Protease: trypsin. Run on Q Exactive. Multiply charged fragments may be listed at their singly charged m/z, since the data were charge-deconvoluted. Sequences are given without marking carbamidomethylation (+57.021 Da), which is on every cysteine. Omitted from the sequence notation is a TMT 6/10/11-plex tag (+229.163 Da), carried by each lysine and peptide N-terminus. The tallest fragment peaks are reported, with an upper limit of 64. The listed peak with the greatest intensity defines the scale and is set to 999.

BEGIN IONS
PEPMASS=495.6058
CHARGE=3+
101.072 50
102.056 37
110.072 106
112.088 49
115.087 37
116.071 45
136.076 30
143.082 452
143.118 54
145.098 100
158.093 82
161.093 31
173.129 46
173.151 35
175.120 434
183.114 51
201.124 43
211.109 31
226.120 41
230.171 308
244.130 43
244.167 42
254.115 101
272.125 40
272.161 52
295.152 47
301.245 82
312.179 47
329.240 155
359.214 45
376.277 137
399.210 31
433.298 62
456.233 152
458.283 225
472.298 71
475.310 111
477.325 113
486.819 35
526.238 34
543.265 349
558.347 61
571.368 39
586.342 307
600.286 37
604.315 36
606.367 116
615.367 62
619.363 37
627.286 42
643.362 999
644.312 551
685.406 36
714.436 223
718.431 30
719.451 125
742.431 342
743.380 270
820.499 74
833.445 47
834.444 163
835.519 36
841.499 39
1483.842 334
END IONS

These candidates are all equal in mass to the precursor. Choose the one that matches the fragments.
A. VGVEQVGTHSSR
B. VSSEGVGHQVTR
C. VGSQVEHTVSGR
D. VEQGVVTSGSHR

VEQGVVTSGSHR, labeled D.

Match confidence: 0.99
What each peak is:
m/z 101.072: Q immonium
m/z 102.056: E immonium
m/z 110.072: H immonium
m/z 112.088: R-NH3 immonium
m/z 158.093: y1-NH3
m/z 173.129: VT-CO internal
m/z 175.120: y1
m/z 183.114: VT-H2O internal
m/z 201.124: VT internal
m/z 230.171: cleaved tag
m/z 295.152: y2-NH3
m/z 301.245: a1
m/z 312.179: y2
m/z 329.240: b1
m/z 399.210: y3
m/z 456.233: y4
m/z 458.283: b2
m/z 526.238: y5-NH3
m/z 543.265: y5
m/z 558.347: a3
m/z 586.342: b3
m/z 615.367: a4
m/z 627.286: y6-NH3
m/z 643.362: b4
m/z 644.312: y6
m/z 714.436: a5
m/z 742.431: b5
m/z 743.380: y7
m/z 841.499: b6